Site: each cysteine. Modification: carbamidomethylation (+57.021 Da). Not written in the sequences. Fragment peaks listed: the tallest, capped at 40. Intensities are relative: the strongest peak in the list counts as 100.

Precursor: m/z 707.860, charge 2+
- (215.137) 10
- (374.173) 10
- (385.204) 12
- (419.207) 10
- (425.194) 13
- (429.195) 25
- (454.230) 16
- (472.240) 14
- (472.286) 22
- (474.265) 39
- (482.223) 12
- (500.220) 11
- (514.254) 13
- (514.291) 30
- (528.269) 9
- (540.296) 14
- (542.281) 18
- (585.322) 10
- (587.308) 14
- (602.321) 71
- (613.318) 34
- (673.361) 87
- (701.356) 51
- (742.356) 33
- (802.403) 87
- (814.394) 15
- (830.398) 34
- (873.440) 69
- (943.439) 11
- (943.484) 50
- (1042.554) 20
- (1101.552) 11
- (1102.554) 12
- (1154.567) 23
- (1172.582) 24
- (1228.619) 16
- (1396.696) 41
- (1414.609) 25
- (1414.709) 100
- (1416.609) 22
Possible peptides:
  LEADLAEAGAGRLE [very high]
Molecular formula: C59H99N17O23
Monoisotopic mass: 1413.7100 Da
Intensity explained: 59%
Bonds covered: 9 of 13
Source protein: Copper resistance protein B (CCNA_01016, A0A0H3C699)
Protein's organism: Caulobacter vibrioides
Neutral mass: 1413.705 Da
Specificity: one end was not made by the enzyme
Residues the ladder does not order: L1-E2, G9-A10, G11-R12, L13-E14
Explained peaks: 215.137 = a2, 385.204 = internal LAEA, 429.195 = b4, 474.265 = y4, 528.269 = y5-NH3, 542.281 = b5, 585.322 = a6, 602.321 = y6, 613.318 = b6, 673.361 = y7, 742.356 = b7, 802.403 = y8, 873.440 = y9, 1101.552 = y11, 1102.554 = y11+i, 1154.567 = b12, 1172.582 = y12, 1414.709 = p

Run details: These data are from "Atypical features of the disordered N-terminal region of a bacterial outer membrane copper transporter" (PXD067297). The biological source of the sample is Caulobacter vibrioides NA1000. Sample conditions: strain: NA1000; medium: PYE. The digest was prepared with trypsin. Instrument for these spectra: timsTOF Pro.